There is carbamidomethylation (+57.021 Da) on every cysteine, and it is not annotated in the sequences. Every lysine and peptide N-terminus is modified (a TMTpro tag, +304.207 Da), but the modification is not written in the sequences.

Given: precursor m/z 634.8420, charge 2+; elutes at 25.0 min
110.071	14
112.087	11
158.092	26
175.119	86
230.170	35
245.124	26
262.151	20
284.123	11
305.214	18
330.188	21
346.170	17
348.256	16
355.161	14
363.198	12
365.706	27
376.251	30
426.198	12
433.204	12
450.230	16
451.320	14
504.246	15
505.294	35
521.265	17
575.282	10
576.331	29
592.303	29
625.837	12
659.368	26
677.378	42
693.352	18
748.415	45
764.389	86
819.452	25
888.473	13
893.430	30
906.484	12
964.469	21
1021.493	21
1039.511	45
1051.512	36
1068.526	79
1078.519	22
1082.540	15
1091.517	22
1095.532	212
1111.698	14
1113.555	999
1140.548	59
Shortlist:
  AEATAASTSR, almost certain, 99%
PTMs: only the fixed ones
Monoisotopic mass: 1267.6693 Da
Matched intensity: 30%
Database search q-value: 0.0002
Species: Mus musculus
Stretches of unproven order: none
What each peak is: 112.087 [immonium R-NH3], 158.092 [y1-NH3], 175.119 [y1], 245.124 [y2-NH3], 262.151 [y2], 305.214 [tag ion], 346.170 [y3-NH3], 348.256 [a1], 363.198 [y3], 376.251 [b1], 433.204 [y4-NH3], 450.230 [y4], 504.246 [y5-NH3], 505.294 [b2], 521.265 [y5], 575.282 [y6-NH3], 576.331 [b3], 592.303 [y6], 625.837 [precursor-H2O++], 659.368 [b4-H2O], 677.378 [b4], 693.352 [y7], 748.415 [b5], 764.389 [y8], 819.452 [b6], 888.473 [b7-H2O], 893.430 [y9], 906.484 [b7]

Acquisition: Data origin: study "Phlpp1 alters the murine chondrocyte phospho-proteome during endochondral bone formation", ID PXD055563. Organism: Mus musculus. Recorded for this sample: material: chondrocytes; extract: total protein (unenriched); fraction: 02. The proteins were cleaved with trypsin. Acquisition was done on Orbitrap Fusion Lumos.